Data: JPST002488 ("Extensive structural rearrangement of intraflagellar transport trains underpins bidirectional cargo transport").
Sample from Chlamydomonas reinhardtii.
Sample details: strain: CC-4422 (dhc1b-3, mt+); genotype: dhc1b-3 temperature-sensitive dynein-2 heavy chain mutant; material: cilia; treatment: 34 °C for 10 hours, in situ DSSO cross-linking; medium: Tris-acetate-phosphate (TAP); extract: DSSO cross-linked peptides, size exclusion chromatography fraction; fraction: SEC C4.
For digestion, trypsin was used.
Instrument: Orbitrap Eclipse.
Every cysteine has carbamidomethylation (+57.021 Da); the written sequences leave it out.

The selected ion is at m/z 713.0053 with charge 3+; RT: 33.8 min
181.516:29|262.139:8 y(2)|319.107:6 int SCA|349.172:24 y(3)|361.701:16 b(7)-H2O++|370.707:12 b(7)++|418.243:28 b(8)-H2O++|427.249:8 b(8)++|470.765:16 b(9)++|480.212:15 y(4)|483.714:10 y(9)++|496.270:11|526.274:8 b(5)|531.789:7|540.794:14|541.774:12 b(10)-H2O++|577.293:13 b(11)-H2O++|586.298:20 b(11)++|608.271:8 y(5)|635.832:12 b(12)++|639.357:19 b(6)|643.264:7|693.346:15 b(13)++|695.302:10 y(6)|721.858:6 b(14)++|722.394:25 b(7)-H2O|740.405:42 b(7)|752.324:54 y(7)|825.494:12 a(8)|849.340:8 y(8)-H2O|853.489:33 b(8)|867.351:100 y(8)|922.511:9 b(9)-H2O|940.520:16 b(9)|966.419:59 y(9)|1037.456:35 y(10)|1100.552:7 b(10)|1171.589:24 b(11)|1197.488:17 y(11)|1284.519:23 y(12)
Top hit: RQGPSLTISCAVDGSQMSDK (confidence 99%)
PTMs: only the fixed ones; Precursor mass error: +0.1 ppm; Bond coverage: 14 of 19; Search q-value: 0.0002; Observed mass: 2135.994 Da; Order taken from the database: R1-S5, D19-K20